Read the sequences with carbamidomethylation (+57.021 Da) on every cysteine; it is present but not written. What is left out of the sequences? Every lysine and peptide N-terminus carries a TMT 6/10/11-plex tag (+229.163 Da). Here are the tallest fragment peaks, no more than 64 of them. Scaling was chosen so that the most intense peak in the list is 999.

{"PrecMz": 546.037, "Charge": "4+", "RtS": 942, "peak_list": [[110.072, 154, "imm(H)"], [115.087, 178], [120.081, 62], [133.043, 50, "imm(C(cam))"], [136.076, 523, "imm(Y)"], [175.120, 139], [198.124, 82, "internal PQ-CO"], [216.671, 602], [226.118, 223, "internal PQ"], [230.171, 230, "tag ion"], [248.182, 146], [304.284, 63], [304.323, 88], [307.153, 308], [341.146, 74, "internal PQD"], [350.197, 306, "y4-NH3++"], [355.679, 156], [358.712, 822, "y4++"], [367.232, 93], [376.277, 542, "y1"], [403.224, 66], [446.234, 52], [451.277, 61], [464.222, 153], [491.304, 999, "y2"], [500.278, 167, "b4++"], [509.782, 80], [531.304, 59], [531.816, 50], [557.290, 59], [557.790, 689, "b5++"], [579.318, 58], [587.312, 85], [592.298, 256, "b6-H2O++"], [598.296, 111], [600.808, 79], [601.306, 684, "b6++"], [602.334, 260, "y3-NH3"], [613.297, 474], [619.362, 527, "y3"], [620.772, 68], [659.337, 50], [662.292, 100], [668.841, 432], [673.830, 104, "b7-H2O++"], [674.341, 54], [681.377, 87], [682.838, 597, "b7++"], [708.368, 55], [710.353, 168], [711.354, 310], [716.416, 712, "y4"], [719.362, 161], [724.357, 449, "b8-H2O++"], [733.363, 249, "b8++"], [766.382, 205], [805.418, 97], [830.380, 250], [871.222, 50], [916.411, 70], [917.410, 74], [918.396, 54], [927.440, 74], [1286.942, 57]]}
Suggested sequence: KHCDDSYTPQDK
Confidence in the match: secure
Formula: C85[13C]12H152N21[15N]3O30S
Share of listed intensity explained: 61%
Backbone bonds with an ion: 8 of 11
Precursor neutral mass: 2180.119 Da

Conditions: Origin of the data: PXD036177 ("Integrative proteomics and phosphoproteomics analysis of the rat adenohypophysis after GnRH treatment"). Material from Rattus norvegicus was analysed. Proteolysis was carried out with trypsin. Mass spectrometer: Q Exactive HF. Fragmentation method: HCD.